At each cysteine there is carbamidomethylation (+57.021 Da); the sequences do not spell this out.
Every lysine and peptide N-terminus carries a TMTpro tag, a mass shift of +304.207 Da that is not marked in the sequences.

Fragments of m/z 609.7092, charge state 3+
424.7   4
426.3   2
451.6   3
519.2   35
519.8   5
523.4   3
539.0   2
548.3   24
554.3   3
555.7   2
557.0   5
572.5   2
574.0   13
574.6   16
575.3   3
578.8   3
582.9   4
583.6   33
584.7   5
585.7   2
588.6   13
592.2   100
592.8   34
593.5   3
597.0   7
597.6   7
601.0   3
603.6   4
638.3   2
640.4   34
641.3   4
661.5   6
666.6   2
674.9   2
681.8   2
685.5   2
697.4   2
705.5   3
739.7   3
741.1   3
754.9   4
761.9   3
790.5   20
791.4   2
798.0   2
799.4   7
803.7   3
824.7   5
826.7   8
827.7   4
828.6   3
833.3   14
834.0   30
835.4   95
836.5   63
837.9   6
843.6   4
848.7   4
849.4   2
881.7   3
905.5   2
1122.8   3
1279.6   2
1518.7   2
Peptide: NKADELPK
Match probability: 0.98
Runners-up: nothing close
PTMs: only the fixed ones
Calculated monoisotopic mass: 1826.1083 Da
Error: -1.4 ppm
Bond coverage: 3 of 7
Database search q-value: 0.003
Observed mass: 1826.106 Da
Order not fixed by the main ion series: N1-D4, P7-K8
Peak identities:
548.3: y2
661.5: y3
790.5: y4
519.2: b4++
583.6: b5++
640.4: b6++
791.4: y4 iso1

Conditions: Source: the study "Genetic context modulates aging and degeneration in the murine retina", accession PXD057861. Sample organism: Mus musculus. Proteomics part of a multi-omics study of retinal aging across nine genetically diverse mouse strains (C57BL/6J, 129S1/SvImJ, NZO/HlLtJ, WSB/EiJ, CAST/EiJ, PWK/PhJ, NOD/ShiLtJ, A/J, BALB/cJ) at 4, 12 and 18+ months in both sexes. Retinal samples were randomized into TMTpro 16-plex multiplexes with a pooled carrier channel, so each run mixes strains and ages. Recorded for this sample: material: retina; mixed conditions: nine mouse strains at 4, 12 and 18 months, both sexes, plus pooled carrier channel. For digestion, trypsin was used. The measurements used Orbitrap Eclipse as the mass spectrometer and CID for fragmentation. The fragment scans are low resolution (about ±0.5 m/z).